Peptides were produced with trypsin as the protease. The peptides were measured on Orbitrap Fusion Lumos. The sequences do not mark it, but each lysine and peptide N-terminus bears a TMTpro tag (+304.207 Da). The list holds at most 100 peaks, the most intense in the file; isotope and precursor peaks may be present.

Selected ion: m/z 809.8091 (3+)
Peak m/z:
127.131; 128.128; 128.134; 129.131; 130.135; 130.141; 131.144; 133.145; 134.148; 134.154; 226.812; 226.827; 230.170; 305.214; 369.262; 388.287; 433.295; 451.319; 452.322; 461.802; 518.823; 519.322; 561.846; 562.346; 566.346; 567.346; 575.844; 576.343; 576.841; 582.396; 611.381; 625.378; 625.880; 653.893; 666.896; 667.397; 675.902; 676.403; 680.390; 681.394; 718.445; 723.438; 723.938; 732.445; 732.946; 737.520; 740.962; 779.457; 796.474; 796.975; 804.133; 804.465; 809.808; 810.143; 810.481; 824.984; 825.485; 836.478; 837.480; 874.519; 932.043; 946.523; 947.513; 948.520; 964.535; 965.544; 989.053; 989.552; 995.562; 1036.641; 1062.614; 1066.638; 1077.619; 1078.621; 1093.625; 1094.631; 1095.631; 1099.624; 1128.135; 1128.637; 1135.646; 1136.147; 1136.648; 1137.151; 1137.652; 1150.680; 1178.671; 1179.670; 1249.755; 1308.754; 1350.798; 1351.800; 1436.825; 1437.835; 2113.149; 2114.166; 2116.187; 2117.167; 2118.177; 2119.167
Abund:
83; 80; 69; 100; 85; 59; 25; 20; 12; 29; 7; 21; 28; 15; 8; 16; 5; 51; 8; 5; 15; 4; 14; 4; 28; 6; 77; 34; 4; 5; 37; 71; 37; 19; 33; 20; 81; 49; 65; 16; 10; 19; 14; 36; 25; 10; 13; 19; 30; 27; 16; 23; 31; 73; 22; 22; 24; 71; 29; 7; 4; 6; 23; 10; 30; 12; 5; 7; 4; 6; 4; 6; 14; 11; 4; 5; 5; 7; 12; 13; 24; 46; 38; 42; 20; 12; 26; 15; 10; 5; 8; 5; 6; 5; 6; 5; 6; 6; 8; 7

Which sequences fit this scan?
KQGNNVTLQGVNDK
Confidence: 99%
Competing matches: n/a

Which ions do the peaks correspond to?
reporter 129.131, reporter 130.135, reporter 127.131, b7²⁺ 675.902, reporter 128.128, b5²⁺ 575.844, precursor³⁺ M+1 810.143, b6²⁺ 625.378, y5 836.478, reporter 128.134, y3 680.390, reporter 130.141, y1 451.319, b7²⁺ M+1 676.403, b6²⁺ M+1 625.880, b8²⁺ 732.445, b5²⁺ M+1 576.343, b7-H2O²⁺ 666.896, precursor³⁺ 809.808, y6 964.535, b9²⁺ 796.474, reporter 134.154, y5 M+1 837.480, y2 566.346, b9²⁺ M+1 796.975, y8 1178.671, b8²⁺ M+1 732.946, reporter 131.144, b10²⁺ M+1 825.485, y6-NH3 947.513, precursor-NH3³⁺ M+1 804.465, b10²⁺ 824.984, precursor³⁺ M+2 810.481, reporter 133.145, b7-H2O²⁺ M+1 667.397, b8-H2O²⁺ 723.438, y4 779.457, y3 M+1 681.394, precursor-NH3³⁺ 804.133, y8 M+1 1179.670, whole tag 305.214, b4²⁺ 518.823, y7 1077.619, b8-H2O²⁺ M+1 723.938, reporter 134.148, b5 1150.680, y6 M+1 965.544, y7 M+1 1078.621, b6 1249.755, y6-NH3 M+1 948.520, b1 737.520, y1 M+1 452.322, b7 1350.798, b1²⁺ 369.262, b11²⁺ 874.519, b13²⁺ M+1 989.552, y2 M+1 567.346, b4 1036.641, y6-H2O 946.523, b2²⁺ 433.295, b13²⁺ 989.053, b3²⁺ 461.802, b7 M+1 1351.800, b5²⁺ M+2 576.841, b4²⁺ M+1 519.322